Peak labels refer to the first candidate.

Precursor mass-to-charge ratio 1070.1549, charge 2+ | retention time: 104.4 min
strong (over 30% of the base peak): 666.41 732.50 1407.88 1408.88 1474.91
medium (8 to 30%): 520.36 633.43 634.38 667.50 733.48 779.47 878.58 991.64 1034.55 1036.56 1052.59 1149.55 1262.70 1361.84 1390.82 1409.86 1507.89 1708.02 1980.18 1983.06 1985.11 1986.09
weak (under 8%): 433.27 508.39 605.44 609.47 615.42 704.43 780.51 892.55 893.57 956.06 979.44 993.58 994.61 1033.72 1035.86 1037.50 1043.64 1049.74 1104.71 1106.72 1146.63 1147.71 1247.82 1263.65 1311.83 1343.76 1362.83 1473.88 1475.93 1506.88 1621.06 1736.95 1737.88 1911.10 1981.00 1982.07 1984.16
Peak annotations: y2+ (508.39) | y3+ (609.47) | y4+ (666.41) | y5+ (779.47) | y6+ (892.55) | y7+ (993.58) | y8+ (1106.72) | y11+ (1407.88) | y12+ (1506.88) | b1+ (433.27) | b2+ (520.36) | b3+ (633.43) | b4+ (732.50) | b7+ (1033.72) | b8+ (1146.63) | b9+ (1247.82) | b11+ (1473.88) | y11-NH3+ (1390.82) | b3-H2O+ (615.42) | b10-NH3+ (1343.76) | a3+ (605.44) | b3+ M+1 (634.38) | y4+ M+1 (667.50) | b4+ M+1 (733.48) | y5+ M+1 (780.51) | y6+ M+1 (893.57)
Rank 1: (tmtpro)-QSIVPGFLTLIGTGK(tmtpro)
How sure: 0.99
Other candidates: -
Modifications: a TMTpro tag on the N-terminus and a TMTpro tag on K15
Formula: C87[13C]14H169N19[15N]4O26
Monoisotopic mass: 2138.2960 Da
Intensity explained: 43%
Bonds covered: 11 of 14
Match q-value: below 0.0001
Observed mass: 2138.295 Da

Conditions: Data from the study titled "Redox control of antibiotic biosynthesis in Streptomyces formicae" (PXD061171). Sample: Streptomyces formicae. The sample: material: whole-cell biomass; medium: SFM agar; time: 5 days growth. enzyme=trypsin. For these measurements the instrument was Orbitrap Eclipse and fragmentation was done by CID. Fragment tolerance: 0.5 m/z.